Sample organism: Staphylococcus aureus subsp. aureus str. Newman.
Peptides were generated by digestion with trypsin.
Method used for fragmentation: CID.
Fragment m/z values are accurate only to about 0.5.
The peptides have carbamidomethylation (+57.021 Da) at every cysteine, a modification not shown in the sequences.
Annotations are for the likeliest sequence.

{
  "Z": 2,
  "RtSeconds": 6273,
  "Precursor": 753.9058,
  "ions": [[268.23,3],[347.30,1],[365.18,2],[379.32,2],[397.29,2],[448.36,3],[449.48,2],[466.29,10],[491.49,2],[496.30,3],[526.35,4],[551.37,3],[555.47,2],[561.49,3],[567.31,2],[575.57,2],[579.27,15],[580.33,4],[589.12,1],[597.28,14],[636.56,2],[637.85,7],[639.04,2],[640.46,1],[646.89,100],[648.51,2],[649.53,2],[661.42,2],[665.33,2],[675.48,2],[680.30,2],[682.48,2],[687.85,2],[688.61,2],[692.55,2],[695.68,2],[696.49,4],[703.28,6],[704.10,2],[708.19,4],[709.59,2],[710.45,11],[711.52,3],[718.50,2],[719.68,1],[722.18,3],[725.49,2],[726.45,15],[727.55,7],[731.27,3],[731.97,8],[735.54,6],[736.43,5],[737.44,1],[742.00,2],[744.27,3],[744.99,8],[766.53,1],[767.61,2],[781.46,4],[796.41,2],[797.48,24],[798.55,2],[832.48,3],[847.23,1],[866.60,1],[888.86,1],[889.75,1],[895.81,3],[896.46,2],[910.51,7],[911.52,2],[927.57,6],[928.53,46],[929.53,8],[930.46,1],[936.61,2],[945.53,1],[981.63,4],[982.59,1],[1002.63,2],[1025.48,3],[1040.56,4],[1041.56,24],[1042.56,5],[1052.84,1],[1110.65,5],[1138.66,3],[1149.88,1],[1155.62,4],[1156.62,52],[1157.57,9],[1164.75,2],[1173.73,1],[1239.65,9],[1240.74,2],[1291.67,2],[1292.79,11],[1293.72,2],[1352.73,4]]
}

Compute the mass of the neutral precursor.
That works out to 1505.797 Da: (m/z − 1.00728) × 2.

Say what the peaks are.
646.89 y11++ | 1156.62 y10 | 928.53 y8 | 797.48 y7 | 1041.56 y9 | 726.45 y6 | 579.27 b5 or y10++ | 597.28 y5 | 710.45 b6 | 1292.79 y11 | 466.29 b4 | 1157.57 y10 iso1 | 1239.65 b11 | 744.99 p-H2O++ | 929.53 y8 iso1 | 727.55 y6 iso1 | 1042.56 y9 iso1 | 1110.65 b10 | 781.46 b7 | 526.35 y4 | 981.63 b9 | 1352.73 b12 | 268.23 y2 | 561.49 b5-H2O | 1138.66 y10-H2O | 551.37 a5 | 448.36 b4-H2O | 711.52 b6 iso1 | 1240.74 b11 iso1 | 682.48 a6 | 1293.72 y11 iso1 | 798.55 y7 iso1 | 982.59 b9 iso1

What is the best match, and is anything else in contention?
TLK[Label:13C(6)15N(2)]DIMAEAEELK[Label:13C(6)15N(2)]
Reliability: 99%